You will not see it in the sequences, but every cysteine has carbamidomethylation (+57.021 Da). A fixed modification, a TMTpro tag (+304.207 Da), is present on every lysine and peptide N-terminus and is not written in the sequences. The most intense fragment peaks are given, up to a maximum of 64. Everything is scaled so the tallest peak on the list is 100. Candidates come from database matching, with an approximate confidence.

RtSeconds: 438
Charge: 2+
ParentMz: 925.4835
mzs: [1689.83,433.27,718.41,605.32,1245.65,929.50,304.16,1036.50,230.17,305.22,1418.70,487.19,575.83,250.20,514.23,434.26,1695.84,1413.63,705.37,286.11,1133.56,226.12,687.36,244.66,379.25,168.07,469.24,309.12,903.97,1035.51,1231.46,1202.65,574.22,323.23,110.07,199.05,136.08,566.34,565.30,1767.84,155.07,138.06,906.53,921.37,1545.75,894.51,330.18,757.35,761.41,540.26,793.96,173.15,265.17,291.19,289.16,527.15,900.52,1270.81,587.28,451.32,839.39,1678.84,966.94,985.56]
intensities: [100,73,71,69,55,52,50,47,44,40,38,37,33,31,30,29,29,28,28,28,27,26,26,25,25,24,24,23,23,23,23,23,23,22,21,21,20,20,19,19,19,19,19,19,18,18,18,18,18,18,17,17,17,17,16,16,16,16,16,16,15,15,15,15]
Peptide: QGDLPVASFTPEER, probability 0.90
Modified residues: only the fixed ones; Share of listed intensity explained: 24%; Cleavages seen: 6 of 13; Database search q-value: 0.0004; Order not fixed by the main ion series: G2-D3, V6-A7, S8-E12, E13-R14
Fragment annotation:
304.16 y2
1035.51 y9
1245.65 y11
433.27 b1
605.32 b3
718.41 b4
985.56 b7
1202.65 b9-NH3
305.22 tag ion

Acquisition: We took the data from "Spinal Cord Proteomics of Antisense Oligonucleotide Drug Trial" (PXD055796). The sample analysed here came from Homo sapiens. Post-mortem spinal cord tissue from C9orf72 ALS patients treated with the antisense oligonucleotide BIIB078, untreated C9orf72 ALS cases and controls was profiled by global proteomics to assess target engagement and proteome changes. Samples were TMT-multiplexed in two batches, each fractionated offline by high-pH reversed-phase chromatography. Cleavage enzyme: trypsin. Spectra were acquired by HCD fragmentation; the instrument was Orbitrap Astral.